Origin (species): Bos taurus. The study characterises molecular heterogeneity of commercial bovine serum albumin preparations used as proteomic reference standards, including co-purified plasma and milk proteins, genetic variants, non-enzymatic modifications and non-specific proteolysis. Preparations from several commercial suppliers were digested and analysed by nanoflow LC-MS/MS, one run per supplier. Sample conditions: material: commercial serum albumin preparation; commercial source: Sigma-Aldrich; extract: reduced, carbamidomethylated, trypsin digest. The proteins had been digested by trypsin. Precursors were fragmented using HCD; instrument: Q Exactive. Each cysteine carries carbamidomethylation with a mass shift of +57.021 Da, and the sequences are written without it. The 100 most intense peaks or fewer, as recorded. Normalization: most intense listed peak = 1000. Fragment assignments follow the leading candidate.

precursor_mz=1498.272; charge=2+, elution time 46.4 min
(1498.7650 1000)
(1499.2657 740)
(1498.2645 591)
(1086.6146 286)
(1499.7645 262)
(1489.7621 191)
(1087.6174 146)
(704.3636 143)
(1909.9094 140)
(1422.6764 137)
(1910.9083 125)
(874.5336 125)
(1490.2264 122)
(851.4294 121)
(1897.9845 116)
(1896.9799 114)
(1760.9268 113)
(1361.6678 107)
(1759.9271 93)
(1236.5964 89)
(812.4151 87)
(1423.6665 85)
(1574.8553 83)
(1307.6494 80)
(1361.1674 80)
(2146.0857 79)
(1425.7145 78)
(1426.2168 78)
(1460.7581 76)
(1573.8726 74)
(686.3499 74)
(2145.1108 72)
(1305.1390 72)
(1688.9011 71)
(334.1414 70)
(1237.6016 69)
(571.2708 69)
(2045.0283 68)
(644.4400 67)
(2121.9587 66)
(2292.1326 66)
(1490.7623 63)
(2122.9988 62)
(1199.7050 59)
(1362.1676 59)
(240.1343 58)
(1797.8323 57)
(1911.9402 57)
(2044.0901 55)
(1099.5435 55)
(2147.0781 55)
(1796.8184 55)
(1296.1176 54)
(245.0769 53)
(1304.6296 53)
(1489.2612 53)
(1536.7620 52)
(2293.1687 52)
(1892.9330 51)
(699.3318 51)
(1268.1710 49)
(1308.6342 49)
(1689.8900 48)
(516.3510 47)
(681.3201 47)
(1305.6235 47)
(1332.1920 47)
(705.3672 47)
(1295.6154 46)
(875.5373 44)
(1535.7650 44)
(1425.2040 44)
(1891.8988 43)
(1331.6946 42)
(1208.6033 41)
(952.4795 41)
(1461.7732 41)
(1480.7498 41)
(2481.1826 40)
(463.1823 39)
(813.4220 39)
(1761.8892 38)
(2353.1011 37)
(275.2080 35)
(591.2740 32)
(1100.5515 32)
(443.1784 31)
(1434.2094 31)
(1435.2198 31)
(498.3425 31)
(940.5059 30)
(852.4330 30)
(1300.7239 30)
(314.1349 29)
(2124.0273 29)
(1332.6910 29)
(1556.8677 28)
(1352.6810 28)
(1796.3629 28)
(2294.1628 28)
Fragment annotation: y2 at 275.2080, y4 at 516.3510, y5 at 644.4400, y7 at 874.5336, y9 at 1086.6146, y10 at 1199.7050, y11 at 1300.7239, y12 at 1460.7581, y13 at 1573.8726, y14 at 1688.9011, y15 at 1759.9271, y16 at 1896.9799, y17 at 2044.0901, y18 at 2145.1108, y19 at 2292.1326, y22^2+ at 1331.6946, b3 at 334.1414, b4 at 463.1823, b5 at 591.2740, b6 at 704.3636, b7 at 851.4294, b8 at 952.4795, b9 at 1099.5435, b10 at 1236.5964, b11 at 1307.6494, b12 at 1422.6764, b13 at 1535.7650, b15 at 1796.8184, b16 at 1909.9094, b18 at 2121.9587, b22^2+ at 1304.6296, b23^2+ at 1361.1674, b24^2+ at 1425.2040, y4-H2O at 498.3425, b6-H2O at 686.3499, b16-H2O at 1891.8988, b22-H2O^2+ at 1295.6154, a10 at 1208.6033, precursor-H2O^2+ at 1489.2612, precursor-NH3^2+ at 1489.7621, precursor^2+ at 1498.2645, DE internal at 245.0769, PDT internal at 314.1349, PDTE internal at 443.1784, PDTEK internal at 571.2708, PDTEKQ internal at 699.3318, b6 isotope at 705.3672, b7 isotope at 852.4330, y7 isotope at 875.5373, y9 isotope at 1087.6174, b9 isotope at 1100.5515, b10 isotope at 1237.6016, b22-H2O^2+ isotope at 1296.1176, b22^2+ isotope at 1305.1390, y22^2+ isotope at 1332.1920, y22^2+ 2nd isotope at 1332.6910, b23^2+ isotope at 1361.6678, b23^2+ 2nd isotope at 1362.1676, b24^2+ isotope at 1425.7145, b24^2+ 2nd isotope at 1426.2168, y12 isotope at 1461.7732, precursor^2+ isotope at 1498.7650, precursor^2+ 2nd isotope at 1499.2657, precursor^2+ 3rd isotope at 1499.7645, b13 isotope at 1536.7620, y14 isotope at 1689.8900, y15 isotope at 1760.9268, b15 isotope at 1797.8323, y16 isotope at 1897.9845, b16 isotope at 1910.9083
Best match: AFDEKLFTFHADICTLPDTEKQIKK (confidence 0.99)
Mods: only the fixed ones | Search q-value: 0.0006 | Protein: Albumin (ALB, P02769) | Residues: 524-548 | Precursor neutral mass: 2994.529 Da